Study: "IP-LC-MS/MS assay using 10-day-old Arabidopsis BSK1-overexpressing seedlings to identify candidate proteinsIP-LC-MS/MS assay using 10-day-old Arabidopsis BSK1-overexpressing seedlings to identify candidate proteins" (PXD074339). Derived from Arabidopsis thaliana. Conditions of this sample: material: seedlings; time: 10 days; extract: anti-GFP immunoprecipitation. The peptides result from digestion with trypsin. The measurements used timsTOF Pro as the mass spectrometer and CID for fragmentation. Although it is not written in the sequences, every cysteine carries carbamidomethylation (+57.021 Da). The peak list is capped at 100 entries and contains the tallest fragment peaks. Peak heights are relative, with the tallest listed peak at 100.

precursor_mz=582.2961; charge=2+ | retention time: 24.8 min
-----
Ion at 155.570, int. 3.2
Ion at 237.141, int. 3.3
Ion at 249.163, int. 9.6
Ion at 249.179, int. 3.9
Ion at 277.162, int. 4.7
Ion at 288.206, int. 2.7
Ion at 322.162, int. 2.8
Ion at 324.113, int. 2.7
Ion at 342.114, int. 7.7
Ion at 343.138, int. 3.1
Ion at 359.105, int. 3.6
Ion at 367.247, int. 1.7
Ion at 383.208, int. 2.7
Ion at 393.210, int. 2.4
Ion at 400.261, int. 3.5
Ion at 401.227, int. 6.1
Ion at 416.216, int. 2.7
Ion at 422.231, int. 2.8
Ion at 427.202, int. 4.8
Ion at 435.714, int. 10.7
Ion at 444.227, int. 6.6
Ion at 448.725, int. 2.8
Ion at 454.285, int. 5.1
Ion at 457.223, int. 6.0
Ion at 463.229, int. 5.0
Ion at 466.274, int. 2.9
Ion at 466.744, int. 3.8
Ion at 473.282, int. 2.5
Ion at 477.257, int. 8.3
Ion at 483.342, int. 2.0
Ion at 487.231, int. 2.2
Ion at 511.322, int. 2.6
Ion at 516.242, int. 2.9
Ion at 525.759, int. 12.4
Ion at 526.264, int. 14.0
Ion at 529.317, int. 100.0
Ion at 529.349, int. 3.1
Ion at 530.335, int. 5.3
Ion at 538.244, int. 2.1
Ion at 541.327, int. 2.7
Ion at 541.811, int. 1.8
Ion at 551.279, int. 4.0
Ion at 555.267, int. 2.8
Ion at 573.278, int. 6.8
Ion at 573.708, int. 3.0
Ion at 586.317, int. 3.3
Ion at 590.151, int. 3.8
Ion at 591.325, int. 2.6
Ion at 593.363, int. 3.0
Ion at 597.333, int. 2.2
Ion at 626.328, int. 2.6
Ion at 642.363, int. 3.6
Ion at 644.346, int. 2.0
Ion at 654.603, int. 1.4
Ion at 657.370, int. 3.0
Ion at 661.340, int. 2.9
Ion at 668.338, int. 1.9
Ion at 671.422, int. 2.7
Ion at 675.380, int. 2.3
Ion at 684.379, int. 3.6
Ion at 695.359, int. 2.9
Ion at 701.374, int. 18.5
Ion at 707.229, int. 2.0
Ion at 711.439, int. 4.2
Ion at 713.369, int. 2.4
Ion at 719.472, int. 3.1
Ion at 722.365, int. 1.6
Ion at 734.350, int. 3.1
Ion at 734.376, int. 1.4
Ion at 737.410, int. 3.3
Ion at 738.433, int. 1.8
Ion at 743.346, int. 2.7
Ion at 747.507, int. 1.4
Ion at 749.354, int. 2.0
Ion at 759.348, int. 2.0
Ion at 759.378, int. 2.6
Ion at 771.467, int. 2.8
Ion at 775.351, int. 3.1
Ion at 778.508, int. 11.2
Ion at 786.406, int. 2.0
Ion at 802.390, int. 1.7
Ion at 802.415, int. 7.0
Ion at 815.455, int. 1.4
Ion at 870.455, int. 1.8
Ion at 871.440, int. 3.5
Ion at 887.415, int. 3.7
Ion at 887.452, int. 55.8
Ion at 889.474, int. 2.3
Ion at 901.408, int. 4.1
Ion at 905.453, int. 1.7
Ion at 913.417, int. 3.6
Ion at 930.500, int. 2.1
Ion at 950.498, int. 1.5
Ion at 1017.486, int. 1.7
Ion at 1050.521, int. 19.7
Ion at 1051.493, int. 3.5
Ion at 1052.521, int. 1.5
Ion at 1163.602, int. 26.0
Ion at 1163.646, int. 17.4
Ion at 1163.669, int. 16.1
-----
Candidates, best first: {"IYWGDPREK": "near certain"}
Mods: none
Formula: C54H78N14O15
Theoretical neutral mass: 1162.5771 Da
Order not shown by the fragments: P6-E8
Peak identities: 249.163 a2 | 277.162 b2 | 383.208 internal PRE | 435.714 b7-H2O 2+ | 444.227 y7 2+ | 463.229 b3 | 525.759 y8 2+ | 526.264 y8 2+ 13C | 529.317 y4 | 626.328 y5-H2O | 644.346 y5 | 701.374 y6 | 887.452 y7 | 1017.486 b8 | 1050.521 y8 | 1163.602 prec